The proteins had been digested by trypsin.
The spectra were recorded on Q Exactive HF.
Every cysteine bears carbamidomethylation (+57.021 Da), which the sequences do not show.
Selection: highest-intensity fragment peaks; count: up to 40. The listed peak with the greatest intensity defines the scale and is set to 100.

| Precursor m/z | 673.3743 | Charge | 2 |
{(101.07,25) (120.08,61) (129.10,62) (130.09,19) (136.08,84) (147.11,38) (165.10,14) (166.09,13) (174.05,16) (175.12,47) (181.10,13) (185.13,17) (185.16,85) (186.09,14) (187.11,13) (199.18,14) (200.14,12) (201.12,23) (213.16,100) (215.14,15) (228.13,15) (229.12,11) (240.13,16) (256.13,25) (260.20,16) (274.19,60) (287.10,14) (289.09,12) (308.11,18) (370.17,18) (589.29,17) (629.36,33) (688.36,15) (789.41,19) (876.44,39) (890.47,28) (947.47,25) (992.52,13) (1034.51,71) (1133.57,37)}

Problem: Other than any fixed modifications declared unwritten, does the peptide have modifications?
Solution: None to report.

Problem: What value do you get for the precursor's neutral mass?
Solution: Multiplying (m/z − 1.00728) by 2 gives a neutral mass of 1344.734 Da.

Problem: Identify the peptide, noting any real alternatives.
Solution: VLVSASTVEADVR [confident]

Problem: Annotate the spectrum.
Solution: y1 = 175.12; a2 = 185.16; int VS = 187.11; int TV = 201.12; b2 = 213.16; int VE = 229.12; y2 = 274.19; y5 = 589.29; y6 = 688.36; y7 = 789.41; y8 = 876.44; y9 = 947.47; y10 = 1034.51; y11 = 1133.57

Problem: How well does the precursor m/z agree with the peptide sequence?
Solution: Referenced to the computed m/z of 673.3697, the error is +6.8 ppm.

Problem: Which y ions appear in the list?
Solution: y1, y2, y5, y6, y7, y8, y9, y10 and y11.